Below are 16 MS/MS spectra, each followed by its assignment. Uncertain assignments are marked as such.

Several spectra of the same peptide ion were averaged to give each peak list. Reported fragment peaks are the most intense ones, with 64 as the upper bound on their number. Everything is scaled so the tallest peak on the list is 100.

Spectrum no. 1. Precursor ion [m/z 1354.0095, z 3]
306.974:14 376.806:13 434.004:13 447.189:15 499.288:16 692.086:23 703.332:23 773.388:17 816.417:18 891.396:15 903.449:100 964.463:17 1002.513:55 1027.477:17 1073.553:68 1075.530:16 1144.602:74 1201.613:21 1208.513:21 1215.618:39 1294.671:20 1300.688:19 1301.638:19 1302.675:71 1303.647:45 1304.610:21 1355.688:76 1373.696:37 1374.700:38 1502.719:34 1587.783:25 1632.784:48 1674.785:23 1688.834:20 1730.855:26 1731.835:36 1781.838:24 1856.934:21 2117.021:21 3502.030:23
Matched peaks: 703.33 = y6; 816.42 = y7; 903.45 = y8; 1002.51 = y9; 1073.55 = y10; 1144.60 = y11; 1215.62 = y12; 1302.68 = y13; 1373.70 = y14; 1502.72 = y15; 1730.86 = y17; 499.29 = b5; 1587.78 = b15; 1688.83 = b16; 1355.69 = y14-H2O; 964.46 = b18-NH3++; 1374.70 = y14 13C; 1731.84 = y17 13C
Leading candidate: GITQVSQAISEMDKVTQQNASLVEEASAAAVSLEEQAAR [0.90]
Mods: none
Intensity explained: 62%
Source protein: Methyl-accepting chemotaxis protein III (trg, P05704)
Protein positions: 477-515
Residues whose order the peaks leave open: G1-V5, S6-V15, Q17-L22, V23-E24, E34-R39

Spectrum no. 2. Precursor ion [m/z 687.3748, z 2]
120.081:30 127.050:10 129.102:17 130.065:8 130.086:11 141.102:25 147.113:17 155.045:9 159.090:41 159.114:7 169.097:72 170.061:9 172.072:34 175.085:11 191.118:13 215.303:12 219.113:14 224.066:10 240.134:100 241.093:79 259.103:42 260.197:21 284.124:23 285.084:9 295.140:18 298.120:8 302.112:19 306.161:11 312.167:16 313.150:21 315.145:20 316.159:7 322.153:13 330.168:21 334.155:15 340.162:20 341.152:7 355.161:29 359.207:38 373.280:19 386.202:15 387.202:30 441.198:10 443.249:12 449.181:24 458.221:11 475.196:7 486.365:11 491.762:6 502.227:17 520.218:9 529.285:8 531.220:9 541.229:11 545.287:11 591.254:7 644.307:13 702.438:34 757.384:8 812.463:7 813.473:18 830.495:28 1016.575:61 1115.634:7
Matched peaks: 147.11 = y1; 260.20 = y2; 373.28 = y3; 486.37 = y4; 702.44 = y6; 830.50 = y7; 1016.58 = y8; 1115.63 = y9; 172.07 = b2; 259.10 = b3; 129.10 = y1-H2O; 130.09 = y1-NH3; 813.47 = y7-NH3; 155.05 = b2-NH3; 241.09 = b3-H2O; 340.16 = b4-H2O; 330.17 = SEI internal; 443.25 = SEII internal; 458.22 = QSEI internal; 531.22 = WQSE internal; 159.09 = imm(W)
Leading candidate: GNSVWQSEIILK [0.99]
Mods: none
Intensity explained: 41%
Source protein: NAD(P) transhydrogenase subunit alpha (pntA, P07001)
Protein positions: 60-71
Residues whose order the peaks leave open: G1-N2, S7-E8

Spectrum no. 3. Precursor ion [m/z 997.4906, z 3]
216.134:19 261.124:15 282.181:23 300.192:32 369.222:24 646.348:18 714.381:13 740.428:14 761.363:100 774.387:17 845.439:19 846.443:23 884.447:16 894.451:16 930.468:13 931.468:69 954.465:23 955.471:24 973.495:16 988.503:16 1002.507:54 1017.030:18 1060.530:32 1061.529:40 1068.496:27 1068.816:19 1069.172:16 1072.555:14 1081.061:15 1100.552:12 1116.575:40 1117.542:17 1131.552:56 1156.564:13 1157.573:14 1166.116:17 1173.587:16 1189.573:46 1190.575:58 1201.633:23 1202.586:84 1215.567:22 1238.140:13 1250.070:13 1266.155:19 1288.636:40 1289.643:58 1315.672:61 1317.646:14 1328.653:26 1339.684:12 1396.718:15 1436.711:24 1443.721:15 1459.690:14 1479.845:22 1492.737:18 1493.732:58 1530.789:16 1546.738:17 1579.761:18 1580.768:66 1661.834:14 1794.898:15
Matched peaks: 761.36 = y6; 931.47 = y8; 1002.51 = y9; 1131.55 = y10; 1202.59 = y11; 1315.67 = y12; 1530.79 = y14; 1661.83 = y15; 1100.55 = y19++; 1238.14 = y21++; 930.47 = b16++
Leading candidate: GMVNNKFN(+0.98)YFIMSKLAEAGIPTQMER [0.45]; GMVNN(+0.98)KFNYFIMSKLAEAGIPTQMER [0.20]; GMVN(+0.98)NKFNYFIMSKLAEAGIPTQMER [0.20]
Localization is not certain.
Source protein: Phosphoribosylaminoimidazole-succinocarboxamide synthase (purC, P0A7D7)
Protein positions: 47-72

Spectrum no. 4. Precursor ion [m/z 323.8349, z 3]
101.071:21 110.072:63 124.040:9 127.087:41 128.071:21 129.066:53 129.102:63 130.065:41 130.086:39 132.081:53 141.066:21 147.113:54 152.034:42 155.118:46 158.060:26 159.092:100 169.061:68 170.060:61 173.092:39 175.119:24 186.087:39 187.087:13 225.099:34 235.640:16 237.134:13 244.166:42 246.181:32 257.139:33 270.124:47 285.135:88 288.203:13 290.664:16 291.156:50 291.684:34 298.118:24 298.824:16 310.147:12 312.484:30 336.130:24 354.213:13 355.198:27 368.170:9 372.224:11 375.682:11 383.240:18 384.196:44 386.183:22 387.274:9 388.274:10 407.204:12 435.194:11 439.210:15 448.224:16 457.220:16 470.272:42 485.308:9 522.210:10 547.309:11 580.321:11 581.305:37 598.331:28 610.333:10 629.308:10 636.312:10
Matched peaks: 147.11 = y1; 246.18 = y2; 383.24 = y3; 470.27 = y4; 235.64 = y4++; 598.33 = y5; 186.09 = b2; 129.10 = y1-H2O; 130.09 = y1-NH3; 580.32 = y5-H2O; 581.31 = y5-NH3; 290.66 = y5-H2O++; 291.16 = y5-NH3++; 384.20 = y6-NH3++; 448.22 = y7-NH3++; 169.06 = b2-NH3; 101.07 = imm(Q); 110.07 = imm(H); 159.09 = imm(W)
Leading candidate: GQWQSHVK [0.99]
Mods: none
Intensity explained: 40%
Source protein: Ribosomal large subunit pseudouridine synthase C (rluC, P0AA39)
Protein positions: 182-189
Residues whose order the peaks leave open: G1-Q2

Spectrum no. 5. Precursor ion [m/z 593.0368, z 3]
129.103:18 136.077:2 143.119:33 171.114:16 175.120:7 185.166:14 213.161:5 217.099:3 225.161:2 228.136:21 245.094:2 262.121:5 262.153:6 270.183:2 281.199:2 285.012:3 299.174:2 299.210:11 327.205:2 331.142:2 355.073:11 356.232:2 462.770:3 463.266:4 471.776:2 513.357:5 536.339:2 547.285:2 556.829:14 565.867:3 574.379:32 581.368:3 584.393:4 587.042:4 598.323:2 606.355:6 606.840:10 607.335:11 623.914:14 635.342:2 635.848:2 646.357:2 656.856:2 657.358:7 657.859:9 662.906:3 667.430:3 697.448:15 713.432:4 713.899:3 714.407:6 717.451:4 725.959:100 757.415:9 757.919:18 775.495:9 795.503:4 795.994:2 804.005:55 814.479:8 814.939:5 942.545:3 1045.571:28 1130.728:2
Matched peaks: 175.12 = y1; 513.36 = y4; 667.43 = y6; 574.38 = y10++; 623.91 = y11++; 697.45 = y12++; 725.96 = y13++; 775.50 = y14++; 804.01 = y15++; 536.34 = y15+++; 171.11 = b2; 228.14 = b3; 327.21 = b4; 1130.73 = y10-NH3; 565.87 = y10-NH3++; 717.45 = y13-NH3++; 143.12 = a2; 299.21 = a4; 587.04 = p-H2O+++; 270.18 = LGV internal
Leading candidate: GLGVGFVPVRKPGKLPR [0.99]
Mods: none
Intensity explained: 57%
Source protein: Adenine phosphoribosyltransferase (apt, P69503)
Protein positions: 77-93
Residues whose order the peaks leave open: G1-L2, P8-K11, P12-G13, K14-P16

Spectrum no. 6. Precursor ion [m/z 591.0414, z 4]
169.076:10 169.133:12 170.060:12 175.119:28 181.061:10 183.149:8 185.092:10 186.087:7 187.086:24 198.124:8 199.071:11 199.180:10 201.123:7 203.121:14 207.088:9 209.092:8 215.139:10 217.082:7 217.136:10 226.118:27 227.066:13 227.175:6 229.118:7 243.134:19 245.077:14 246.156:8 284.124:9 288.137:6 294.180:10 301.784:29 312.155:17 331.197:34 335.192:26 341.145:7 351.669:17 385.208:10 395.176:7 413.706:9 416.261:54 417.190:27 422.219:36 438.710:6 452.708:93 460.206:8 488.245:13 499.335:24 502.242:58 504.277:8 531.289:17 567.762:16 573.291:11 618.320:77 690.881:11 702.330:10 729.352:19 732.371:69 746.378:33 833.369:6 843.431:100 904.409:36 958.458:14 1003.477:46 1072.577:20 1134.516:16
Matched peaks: 175.12 = y1; 246.16 = y2; 416.26 = y4; 531.29 = y5; 618.32 = y6; 746.38 = y7; 843.43 = y8; 422.22 = y8++; 958.46 = y9; 460.21 = b4; 573.29 = b5; 702.33 = b6; 351.67 = b6++; 833.37 = b7; 417.19 = b7++; 904.41 = b8; 452.71 = b8++; 1003.48 = b9; 502.24 = b9++; 1134.52 = b10; 567.76 = b10++; 413.71 = y8-NH3++; 186.09 = GQ internal; 198.12 = PQ-CO internal; 201.12 = ID-CO internal; 215.14 = LE-CO internal; 226.12 = PQ internal; 229.12 = ID internal; 243.13 = LE internal; 288.14 = MVG internal; 341.15 = DPQ internal; 385.21 = VGID internal
Leading candidate: HGQHLEMAVMVGIDPQSDGLAR [0.99]
Mods: none
Intensity explained: 63%
Source protein: Acetaldehyde dehydrogenase (mhpF, P77580)
Protein positions: 25-46
Residues whose order the peaks leave open: H1-H4, V11-I13, G19-L20

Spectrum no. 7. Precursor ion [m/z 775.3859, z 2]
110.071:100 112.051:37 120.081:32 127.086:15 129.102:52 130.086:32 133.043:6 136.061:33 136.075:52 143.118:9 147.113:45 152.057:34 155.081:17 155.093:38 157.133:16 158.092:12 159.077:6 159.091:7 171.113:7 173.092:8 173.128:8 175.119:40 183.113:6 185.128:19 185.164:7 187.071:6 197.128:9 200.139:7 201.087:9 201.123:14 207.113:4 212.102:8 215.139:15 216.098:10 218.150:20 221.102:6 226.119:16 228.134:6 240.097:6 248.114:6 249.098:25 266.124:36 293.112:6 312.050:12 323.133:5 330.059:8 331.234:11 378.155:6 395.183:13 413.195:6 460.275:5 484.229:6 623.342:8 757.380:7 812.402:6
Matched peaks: 147.11 = y1; 218.15 = y2; 331.23 = y3; 460.28 = y4; 623.34 = y5; 266.12 = b2; 413.20 = b3; 484.23 = b4; 812.40 = b7; 129.10 = y1-H2O; 130.09 = y1-NH3; 200.14 = y2-H2O; 201.12 = y2-NH3; 248.11 = b2-H2O; 249.10 = b2-NH3; 395.18 = b3-H2O; 157.13 = IA-CO internal; 185.13 = IA internal; 216.10 = QS internal; 293.11 = YE internal; 110.07 = imm(H); 120.08 = imm(F); 136.08 = imm(Y)
Leading candidate: HQFAQSLN(+0.98)YEIAK [0.99]
Mods: deamidation on N8
Intensity explained: 56%
Source protein: Phosphate acetyltransferase (pta, P0A9M8)
Protein positions: 116-128
Residues whose order the peaks leave open: H1-Q2, Q5-L7

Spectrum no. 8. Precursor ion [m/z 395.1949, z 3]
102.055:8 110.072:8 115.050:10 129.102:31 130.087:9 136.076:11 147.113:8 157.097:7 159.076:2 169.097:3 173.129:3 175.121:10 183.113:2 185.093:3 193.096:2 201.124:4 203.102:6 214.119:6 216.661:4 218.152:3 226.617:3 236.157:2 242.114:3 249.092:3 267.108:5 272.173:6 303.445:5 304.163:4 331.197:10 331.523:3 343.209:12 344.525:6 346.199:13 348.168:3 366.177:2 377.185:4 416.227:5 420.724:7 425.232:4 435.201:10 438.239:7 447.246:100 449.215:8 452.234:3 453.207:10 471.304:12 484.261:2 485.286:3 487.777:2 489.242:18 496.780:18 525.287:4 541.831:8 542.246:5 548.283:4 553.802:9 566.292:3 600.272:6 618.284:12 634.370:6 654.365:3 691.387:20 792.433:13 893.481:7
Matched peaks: 175.12 = y1; 304.16 = y2; 489.24 = y4; 618.28 = y5; 267.11 = b2; 366.18 = b3; 453.21 = b4; 566.29 = b5; 348.17 = b6++; 600.27 = y5-H2O; 435.20 = b4-H2O; 548.28 = b5-H2O; 102.06 = imm(E); 110.07 = imm(H)
Leading candidate: HEVSLEGQER [0.99]
Mods: none
Intensity explained: 19%
Source protein: Poly-beta-1,6-N-acetyl-D-glucosamine export protein (pgaA, P69434)
Protein positions: 677-686
Residues whose order the peaks leave open: H1-E2, G7-Q8

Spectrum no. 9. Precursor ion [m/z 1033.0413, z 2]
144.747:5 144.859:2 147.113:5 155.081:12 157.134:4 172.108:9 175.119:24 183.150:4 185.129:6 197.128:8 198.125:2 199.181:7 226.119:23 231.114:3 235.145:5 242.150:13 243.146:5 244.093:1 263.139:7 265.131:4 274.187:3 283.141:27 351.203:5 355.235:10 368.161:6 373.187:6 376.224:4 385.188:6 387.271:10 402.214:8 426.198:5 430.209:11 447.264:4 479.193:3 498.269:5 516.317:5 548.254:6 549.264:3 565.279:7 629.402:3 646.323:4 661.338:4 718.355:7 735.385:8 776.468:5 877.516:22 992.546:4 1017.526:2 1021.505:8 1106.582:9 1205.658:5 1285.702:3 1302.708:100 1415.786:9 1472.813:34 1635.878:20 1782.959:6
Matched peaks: 175.12 = y1; 274.19 = y2; 387.27 = y3; 516.32 = y4; 629.40 = y5; 776.47 = y6; 877.52 = y7; 992.55 = y8; 1106.58 = y9; 1205.66 = y10; 1302.71 = y11; 1415.79 = y12; 1472.81 = y13; 1635.88 = y14; 1782.96 = y15; 155.08 = b2; 283.14 = b3; 430.21 = b4; 265.13 = b3-H2O; 402.21 = a4; 197.13 = PV internal; 198.13 = PQ-CO internal; 226.12 = PQ internal; 368.16 = FYG internal; 373.19 = PQF internal; 426.20 = PVND internal
Leading candidate: GPQFYGLPVNDTFIELVR [0.99]
Mods: none
Intensity explained: 69%
Source protein: Dihydroorotase (pyrC, P05020)
Protein positions: 300-317
Residues whose order the peaks leave open: G1-P2

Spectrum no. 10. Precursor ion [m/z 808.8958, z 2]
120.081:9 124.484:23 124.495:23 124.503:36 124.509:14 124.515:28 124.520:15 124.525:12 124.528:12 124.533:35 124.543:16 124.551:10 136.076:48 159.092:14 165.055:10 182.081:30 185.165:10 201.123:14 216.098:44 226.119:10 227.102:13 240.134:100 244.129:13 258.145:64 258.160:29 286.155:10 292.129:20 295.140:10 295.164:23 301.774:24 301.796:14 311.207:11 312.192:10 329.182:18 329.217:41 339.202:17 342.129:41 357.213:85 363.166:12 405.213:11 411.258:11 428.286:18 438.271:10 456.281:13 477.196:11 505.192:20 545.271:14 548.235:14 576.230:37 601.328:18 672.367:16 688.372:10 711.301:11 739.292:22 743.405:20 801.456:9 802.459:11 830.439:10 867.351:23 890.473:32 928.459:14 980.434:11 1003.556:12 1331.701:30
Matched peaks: 182.08 = y1; 295.16 = y2; 258.15 = b3; 357.21 = b4; 456.28 = b5; 405.21 = y3-H2O; 240.13 = b3-H2O; 339.20 = b4-H2O; 438.27 = b5-H2O; 329.22 = a4; 428.29 = a5; 342.13 = PED internal; 363.17 = AYQ internal; 505.19 = PEDY internal; 576.23 = PEDYA internal; 739.29 = PEDYAY internal; 136.08 = imm(Y)
Leading candidate: GSLVVPEDYAYQLY [0.90]
Mods: none
Intensity explained: 43%
Source protein: NADPH-dependent ferric-chelate reductase (yqjH, Q46871)
Protein positions: 131-144
Residues whose order the peaks leave open: G1-L3, P6-Q12

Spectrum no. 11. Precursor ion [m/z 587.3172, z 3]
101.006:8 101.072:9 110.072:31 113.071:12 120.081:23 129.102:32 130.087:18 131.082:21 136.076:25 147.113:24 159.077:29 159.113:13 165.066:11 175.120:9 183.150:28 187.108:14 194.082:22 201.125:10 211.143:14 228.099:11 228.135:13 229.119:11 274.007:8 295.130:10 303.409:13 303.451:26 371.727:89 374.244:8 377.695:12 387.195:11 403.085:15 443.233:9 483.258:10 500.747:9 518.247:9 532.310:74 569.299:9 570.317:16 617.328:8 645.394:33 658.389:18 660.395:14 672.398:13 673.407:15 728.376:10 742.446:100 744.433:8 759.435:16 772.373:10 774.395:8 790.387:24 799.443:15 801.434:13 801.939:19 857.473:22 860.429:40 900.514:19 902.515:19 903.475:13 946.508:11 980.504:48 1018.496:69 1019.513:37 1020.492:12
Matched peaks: 147.11 = y1; 374.24 = y3; 532.31 = y5; 645.39 = y6; 742.45 = y7; 371.73 = y7++; 857.47 = y8; 801.43 = y15++; 159.08 = b2; 790.39 = b8; 903.48 = b9; 1018.50 = b10; 129.10 = y1-H2O; 130.09 = y1-NH3; 228.10 = b3-H2O; 772.37 = b8-H2O; 443.23 = b9-H2O++; 500.75 = b10-H2O++; 131.08 = a2; 159.11 = SV-CO internal; 183.15 = PL-CO internal; 187.11 = SV internal; 201.13 = LD-CO internal; 211.14 = PL internal; 228.14 = NI internal; 229.12 = LD internal; 483.26 = PLGTN internal; 801.94 = y15++ 13C; 1019.51 = b10 13C
Leading candidate: GTSVRMGTLDPLGTNIK [0.99]
Mods: none
Intensity explained: 58%
Source protein: High-affinity zinc uptake system protein ZnuA (znuA, P39172)
Protein positions: 270-286
Residues whose order the peaks leave open: G1-T2, S3-T8, G13-T14, N15-I16

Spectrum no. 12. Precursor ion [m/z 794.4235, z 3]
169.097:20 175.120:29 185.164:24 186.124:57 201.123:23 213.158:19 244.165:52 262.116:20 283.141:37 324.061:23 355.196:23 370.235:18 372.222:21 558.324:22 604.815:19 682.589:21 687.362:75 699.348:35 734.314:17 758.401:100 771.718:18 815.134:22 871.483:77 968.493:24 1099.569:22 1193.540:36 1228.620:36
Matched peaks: 244.17 = y2; 372.22 = y3; 558.32 = y5; 687.36 = y6; 758.40 = y7; 871.48 = y8; 1099.57 = y10; 1228.62 = y11; 186.12 = b2; 699.35 = b13++; 355.20 = y3-NH3; 169.10 = b2-NH3
Leading candidate: GKPKKEEDAAVEDLLAEVSQPK [0.90]
Mods: none
Intensity explained: 61%
Source protein: Fatty acid oxidation complex subunit alpha (fadB, P21177)
Protein positions: 598-619
Residues whose order the peaks leave open: G1-K2, P3-V11, V18-S19, P21-K22

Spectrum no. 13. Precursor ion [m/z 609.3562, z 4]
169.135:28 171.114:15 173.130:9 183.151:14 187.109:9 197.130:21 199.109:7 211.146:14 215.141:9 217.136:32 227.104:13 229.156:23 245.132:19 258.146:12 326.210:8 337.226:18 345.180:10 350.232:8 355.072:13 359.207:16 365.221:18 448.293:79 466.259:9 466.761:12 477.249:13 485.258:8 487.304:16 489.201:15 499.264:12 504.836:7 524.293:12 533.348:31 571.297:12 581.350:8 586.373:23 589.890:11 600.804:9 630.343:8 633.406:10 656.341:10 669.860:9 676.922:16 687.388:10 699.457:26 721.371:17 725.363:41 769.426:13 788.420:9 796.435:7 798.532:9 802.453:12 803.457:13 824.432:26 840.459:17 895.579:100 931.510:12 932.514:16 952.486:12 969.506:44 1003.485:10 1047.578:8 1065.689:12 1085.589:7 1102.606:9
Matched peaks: 359.21 = y3; 487.30 = y4; 586.37 = y5; 699.46 = y6; 350.23 = y6++; 798.53 = y7; 895.58 = y8; 448.29 = y8++; 504.84 = y9++; 1065.69 = y10; 533.35 = y10++; 589.89 = y11++; 633.41 = y12++; 676.92 = y13++; 171.11 = b2; 656.34 = b6; 769.43 = b7; 840.46 = b8; 969.51 = b9; 485.26 = b9++; 952.49 = b9-NH3; 169.14 = PV-CO internal; 183.15 = LP-CO internal; 197.13 = PV internal; 211.15 = LP internal; 258.15 = SLG internal; 345.18 = SSLG internal
Leading candidate: GLNDKQLAEISSLGLPVIVKPSR [0.99]
Mods: none
Intensity explained: 54%
Residues whose order the peaks leave open: G1-L2, N3-Q6, P21-R23

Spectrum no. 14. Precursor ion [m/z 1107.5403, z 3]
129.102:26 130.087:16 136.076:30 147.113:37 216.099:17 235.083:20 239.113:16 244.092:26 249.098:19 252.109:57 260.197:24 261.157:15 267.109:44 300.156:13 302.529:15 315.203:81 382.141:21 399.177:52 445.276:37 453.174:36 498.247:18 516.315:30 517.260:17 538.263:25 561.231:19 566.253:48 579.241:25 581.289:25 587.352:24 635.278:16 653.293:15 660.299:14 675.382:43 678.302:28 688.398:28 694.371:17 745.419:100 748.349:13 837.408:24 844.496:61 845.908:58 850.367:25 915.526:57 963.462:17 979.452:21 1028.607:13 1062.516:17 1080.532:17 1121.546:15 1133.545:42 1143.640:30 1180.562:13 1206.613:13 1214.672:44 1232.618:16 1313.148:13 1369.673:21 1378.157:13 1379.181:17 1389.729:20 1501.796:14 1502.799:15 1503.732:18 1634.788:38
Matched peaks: 147.11 = y1; 315.20 = y3; 517.26 = y5; 850.37 = y8; 963.46 = y9; 1062.52 = y10; 1133.55 = y11; 1232.62 = y12; 1369.67 = y13; 1121.55 = y22++; 1378.16 = y27++; 267.11 = b2; 382.14 = b3; 453.17 = b4; 566.25 = b5; 653.29 = b6; 837.41 = b8; 1180.56 = b11; 1503.73 = b29++; 129.10 = y1-H2O; 130.09 = y1-NH3; 249.10 = b2-H2O; 635.28 = b6-H2O; 748.35 = b7-H2O; 239.11 = a2; 538.26 = a5; 300.16 = DAI internal
Leading candidate: HEDAISLANQTIASQAETAHVAVISMDSDPAK [0.99]
Mods: none
Intensity explained: 38%
Source protein: Cyclic di-GMP binding protein BcsE (bcsE, P37657)
Protein positions: 36-67
Residues whose order the peaks leave open: H1-E2, L7-A8, N9-Q10, I12-A19, S25-D27, S28-D29, P30-A31

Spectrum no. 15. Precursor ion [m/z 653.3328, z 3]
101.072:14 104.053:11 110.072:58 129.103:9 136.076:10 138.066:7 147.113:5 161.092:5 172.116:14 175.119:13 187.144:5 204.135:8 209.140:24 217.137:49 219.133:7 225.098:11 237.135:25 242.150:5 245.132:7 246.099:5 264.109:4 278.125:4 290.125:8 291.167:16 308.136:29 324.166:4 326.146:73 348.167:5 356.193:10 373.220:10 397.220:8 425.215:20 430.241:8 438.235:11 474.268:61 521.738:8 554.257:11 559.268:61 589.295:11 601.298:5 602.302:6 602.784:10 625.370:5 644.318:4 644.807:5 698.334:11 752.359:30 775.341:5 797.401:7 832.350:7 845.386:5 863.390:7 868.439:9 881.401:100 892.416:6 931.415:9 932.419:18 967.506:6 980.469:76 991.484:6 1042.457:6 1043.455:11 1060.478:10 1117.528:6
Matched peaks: 175.12 = y1; 698.33 = y6; 797.40 = y7; 868.44 = y8; 967.51 = y9; 892.42 = b8; 991.48 = b9; 775.34 = b7-H2O; 101.07 = imm(Q); 110.07 = imm(H)
Leading candidate: HPDVEQSVVVAVGNSQHR [0.90]
Mods: none
Intensity explained: 13%
Residues whose order the peaks leave open: H1-V8, G13-H17

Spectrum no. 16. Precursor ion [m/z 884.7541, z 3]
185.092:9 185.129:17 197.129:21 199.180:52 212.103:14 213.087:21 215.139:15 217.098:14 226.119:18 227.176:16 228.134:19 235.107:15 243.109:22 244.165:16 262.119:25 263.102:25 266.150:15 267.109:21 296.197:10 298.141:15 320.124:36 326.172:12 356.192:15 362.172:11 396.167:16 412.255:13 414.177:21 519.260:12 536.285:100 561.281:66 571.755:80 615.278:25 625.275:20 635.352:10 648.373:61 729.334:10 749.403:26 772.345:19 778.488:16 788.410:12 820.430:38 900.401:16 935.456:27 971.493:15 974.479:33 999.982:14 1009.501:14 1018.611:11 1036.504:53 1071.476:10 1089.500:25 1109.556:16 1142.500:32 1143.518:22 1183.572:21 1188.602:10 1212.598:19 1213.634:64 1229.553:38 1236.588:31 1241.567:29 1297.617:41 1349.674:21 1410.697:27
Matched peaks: 536.29 = y4; 635.35 = y5; 749.40 = y6; 820.43 = y7; 935.46 = y8; 1036.50 = y9; 1183.57 = y10; 267.11 = b2; 414.18 = b3; 625.28 = b5; 772.35 = b6; 900.40 = b7; 1071.48 = b9; 1142.50 = b10; 571.76 = b10++; 1241.57 = b11; 519.26 = y4-NH3; 396.17 = b3-H2O; 243.11 = GNA internal; 362.17 = PYT internal; 1143.52 = b10 13C
Leading candidate: HEFPNFQGNAVIN(+0.98)FTDANVPYTR [0.85]; HEFPNFQGN(+0.98)AVINFTDANVPYTR [0.10]
Localization is not certain.
Mods: deamidation on N13
Intensity explained: 38%
Source protein: UDP-galactopyranose mutase (glf, P37747)
Protein positions: 256-278
Residues whose order the peaks leave open: H1-E2, P4-N5, G8-N9, I12-N13, P20-R23

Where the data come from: The biological material was derived from Escherichia coli. Fragmented using HCD.